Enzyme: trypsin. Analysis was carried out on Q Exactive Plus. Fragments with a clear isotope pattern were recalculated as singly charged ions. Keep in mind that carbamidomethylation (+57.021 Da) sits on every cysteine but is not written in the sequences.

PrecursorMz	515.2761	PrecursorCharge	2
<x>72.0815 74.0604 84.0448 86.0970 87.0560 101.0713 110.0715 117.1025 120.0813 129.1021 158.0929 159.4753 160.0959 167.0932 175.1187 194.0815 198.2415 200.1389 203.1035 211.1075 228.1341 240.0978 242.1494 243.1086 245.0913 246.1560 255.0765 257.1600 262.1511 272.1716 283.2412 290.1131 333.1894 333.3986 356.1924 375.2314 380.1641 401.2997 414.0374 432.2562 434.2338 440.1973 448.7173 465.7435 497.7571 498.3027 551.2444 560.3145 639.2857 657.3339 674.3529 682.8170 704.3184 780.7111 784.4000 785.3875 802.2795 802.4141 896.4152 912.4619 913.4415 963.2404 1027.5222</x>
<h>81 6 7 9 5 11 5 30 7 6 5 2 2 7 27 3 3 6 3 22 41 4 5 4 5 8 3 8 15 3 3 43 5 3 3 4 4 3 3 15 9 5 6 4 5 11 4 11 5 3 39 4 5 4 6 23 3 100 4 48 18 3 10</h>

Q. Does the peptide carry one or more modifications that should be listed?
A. Negative.

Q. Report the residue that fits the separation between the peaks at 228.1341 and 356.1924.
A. The difference is 128.0583, which corresponds to glutamine (Q), residue mass 128.0586.

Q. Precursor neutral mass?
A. That works out to 1028.538 Da: (m/z − 1.00728) × 2.

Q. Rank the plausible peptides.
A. {"VQQNQGLSR": "confident, 99%"}

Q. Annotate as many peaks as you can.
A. 72.0815 imm V; 84.0448 imm Q-NH3; 86.0970 imm L/I; 87.0560 imm N; 101.0713 imm Q; 158.0929 y1-NH3; 175.1187 y1; 200.1389 a2; 211.1075 b2-NH3; 228.1341 b2; 243.1086 int QN; 262.1511 y2; 356.1924 b3; 375.2314 y3; 432.2562 y4; 465.7435 y8^2; 560.3145 y5; 657.3339 y6-NH3; 674.3529 y6; 784.4000 y7-H2O; 785.3875 y7-NH3; 802.4141 y7; 912.4619 y8-H2O; 913.4415 y8-NH3

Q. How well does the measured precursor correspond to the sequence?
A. We calculate m/z 515.2754, so the error is +1.3 ppm.